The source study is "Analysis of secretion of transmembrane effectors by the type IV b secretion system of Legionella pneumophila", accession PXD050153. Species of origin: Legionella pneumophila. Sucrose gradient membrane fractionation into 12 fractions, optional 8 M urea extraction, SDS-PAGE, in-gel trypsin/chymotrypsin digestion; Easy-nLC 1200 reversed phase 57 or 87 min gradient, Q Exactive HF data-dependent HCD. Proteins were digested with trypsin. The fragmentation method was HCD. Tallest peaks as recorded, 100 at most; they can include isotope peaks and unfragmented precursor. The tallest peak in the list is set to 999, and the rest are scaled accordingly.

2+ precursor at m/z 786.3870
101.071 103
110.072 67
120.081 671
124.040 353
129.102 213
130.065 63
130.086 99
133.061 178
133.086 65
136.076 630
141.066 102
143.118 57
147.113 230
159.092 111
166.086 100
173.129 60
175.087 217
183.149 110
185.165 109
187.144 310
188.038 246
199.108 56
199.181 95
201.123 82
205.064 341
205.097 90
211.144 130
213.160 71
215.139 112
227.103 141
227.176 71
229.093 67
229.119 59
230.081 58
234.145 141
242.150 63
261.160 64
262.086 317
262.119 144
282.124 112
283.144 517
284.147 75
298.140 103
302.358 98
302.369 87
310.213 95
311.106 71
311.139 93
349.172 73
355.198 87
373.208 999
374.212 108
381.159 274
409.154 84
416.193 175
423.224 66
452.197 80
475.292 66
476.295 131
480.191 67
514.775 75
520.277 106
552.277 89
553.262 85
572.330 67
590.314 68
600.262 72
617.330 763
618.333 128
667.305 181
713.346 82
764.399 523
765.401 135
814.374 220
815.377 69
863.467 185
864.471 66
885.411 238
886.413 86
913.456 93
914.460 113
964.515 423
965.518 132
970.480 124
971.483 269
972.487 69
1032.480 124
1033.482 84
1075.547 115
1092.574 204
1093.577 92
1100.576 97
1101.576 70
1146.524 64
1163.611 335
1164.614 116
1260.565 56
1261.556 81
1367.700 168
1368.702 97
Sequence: GM(+15.99)GFAQTVFPFPEK, probability 99%
Mods: oxidation on M2
Calculated mass: 1570.7490 Da
Backbone bonds with an ion: 11 of 13
Neutral mass: 1570.759 Da
Specificity: one end was not made by the enzyme
What each peak is: 147.113 = y1 | 373.208 = y3 | 520.277 = y4 | 617.330 = y5 | 764.399 = y6 | 863.467 = y7 | 964.515 = y8 | 1092.574 = y9 | 1163.611 = y10 | 1367.700 = y12 | 205.064 = b2 | 262.086 = b3 | 409.154 = b4 | 480.191 = b5 | 129.102 = y1-H2O | 130.086 = y1-NH3 | 355.198 = y3-H2O | 1075.547 = y9-NH3 | 141.066 = b2-CH4SO | 416.193 = b5-CH4SO | 381.159 = a4 | 452.197 = a5 | 101.071 = imm(Q) | 120.081 = imm(F) | 374.212 = y3 M+1 | 618.333 = y5 M+1 | 765.401 = y6 M+1 | 864.471 = y7 M+1 | 965.518 = y8 M+1 | 1093.577 = y9 M+1 | 1164.614 = y10 M+1 | 1368.702 = y12 M+1